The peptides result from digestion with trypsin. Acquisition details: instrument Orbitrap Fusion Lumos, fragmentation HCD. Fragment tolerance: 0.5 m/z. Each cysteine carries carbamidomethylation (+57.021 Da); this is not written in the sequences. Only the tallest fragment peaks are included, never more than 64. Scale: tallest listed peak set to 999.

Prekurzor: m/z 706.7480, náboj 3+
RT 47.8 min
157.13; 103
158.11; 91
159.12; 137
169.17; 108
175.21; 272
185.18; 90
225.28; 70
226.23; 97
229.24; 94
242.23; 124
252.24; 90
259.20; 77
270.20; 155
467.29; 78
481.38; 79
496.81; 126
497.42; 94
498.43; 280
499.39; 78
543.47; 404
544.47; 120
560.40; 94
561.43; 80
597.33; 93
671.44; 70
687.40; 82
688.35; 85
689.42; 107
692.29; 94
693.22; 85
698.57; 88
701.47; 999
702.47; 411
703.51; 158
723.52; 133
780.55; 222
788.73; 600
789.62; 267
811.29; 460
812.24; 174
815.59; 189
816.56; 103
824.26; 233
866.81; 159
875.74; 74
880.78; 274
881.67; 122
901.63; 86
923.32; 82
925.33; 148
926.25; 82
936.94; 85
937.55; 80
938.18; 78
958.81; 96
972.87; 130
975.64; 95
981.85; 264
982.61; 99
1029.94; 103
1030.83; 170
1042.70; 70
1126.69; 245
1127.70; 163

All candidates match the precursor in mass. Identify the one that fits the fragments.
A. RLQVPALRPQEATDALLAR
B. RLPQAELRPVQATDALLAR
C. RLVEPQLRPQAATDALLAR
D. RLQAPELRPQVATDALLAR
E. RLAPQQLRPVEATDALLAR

RLVEPQLRPQAATDALLAR, listed as C.

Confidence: 99%
Fragment ions:
- 175.21: y1
- 185.18: b3²⁺
- 229.24: y2-NH3
- 242.23: a2
- 252.24: b2-H2O
- 270.20: b2
- 481.38: b4-NH3
- 496.81: b8²⁺
- 498.43: b4
- 499.39: b4 M+1
- 543.47: y5
- 544.47: y5 M+1
- 671.44: b12-H2O²⁺
- 698.57: y13²⁺
- 723.52: b6
- 788.73: b14²⁺
- 811.29: y15²⁺
- 824.26: b15²⁺
- 875.74: y16²⁺
- 880.78: b16²⁺
- 901.63: y9
- 925.33: y17²⁺
- 972.87: b18²⁺ or y18-H2O²⁺
- 975.64: b8-NH3
- 981.85: y18²⁺
- 1126.69: y11
- 1127.70: y11 M+1